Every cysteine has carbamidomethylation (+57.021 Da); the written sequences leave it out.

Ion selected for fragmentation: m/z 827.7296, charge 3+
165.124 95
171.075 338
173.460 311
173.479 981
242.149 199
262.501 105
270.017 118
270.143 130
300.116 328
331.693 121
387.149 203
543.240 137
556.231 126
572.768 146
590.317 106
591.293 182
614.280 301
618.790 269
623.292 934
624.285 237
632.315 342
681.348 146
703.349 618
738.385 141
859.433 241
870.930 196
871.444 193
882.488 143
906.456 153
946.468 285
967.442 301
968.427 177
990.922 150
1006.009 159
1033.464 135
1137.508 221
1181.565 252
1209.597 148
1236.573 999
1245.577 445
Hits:
#1 GDTGPAGPKGEP[+15.9949]GVP[+15.9949]GESGVAGVM[+15.9949]GPR (30%)
#2 GDTGPAGPKGEP[+15.9949]GVP[+15.9949]GESGVAGVMGP[+15.9949]R (10%)
#3 something unlisted (60%)
These differ only in where the modification sits.
Neutral mass: 2480.167 Da
Peaks accounted for, taking the likeliest candidate:
165.124 95 unassigned
171.075 338 P[+15.9949]G internal
173.460 311 unassigned
173.479 981 unassigned
242.149 199 unassigned
262.501 105 unassigned
270.017 118 unassigned
270.143 130 P[+15.9949]GV internal
300.116 328 GEP[+15.9949] internal
331.693 121 unassigned
387.149 203 P[+15.9949]GES internal
543.240 137 unassigned
556.231 126 b7
572.768 146 unassigned
590.317 106 unassigned
591.293 182 y13-CH4SO 2+
614.280 301 y13-H2O 2+
618.790 269 b14 2+
623.292 934 y13 2+
624.285 237 unassigned
632.315 342 y6
681.348 146 unassigned
703.349 618 y7
738.385 141 unassigned
859.433 241 y9
870.930 196 unassigned
871.444 193 unassigned
882.488 143 unassigned
906.456 153 unassigned
946.468 285 y10
967.442 301 b11
968.427 177 unassigned
990.922 150 unassigned
1006.009 159 unassigned
1033.464 135 unassigned
1137.508 221 b13
1181.565 252 unassigned
1209.597 148 unassigned
1236.573 999 b14
1245.577 445 y13

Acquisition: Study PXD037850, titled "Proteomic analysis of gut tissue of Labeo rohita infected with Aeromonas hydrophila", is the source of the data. The sample was obtained from Labeo rohita. Recorded for this sample: material: intestine tissue; treatment: vehicle (PBS injection); time: 48 hours post infection. Enzymatic digestion was performed using trypsin. The instrument was Orbitrap Fusion, and the fragmentation method was HCD.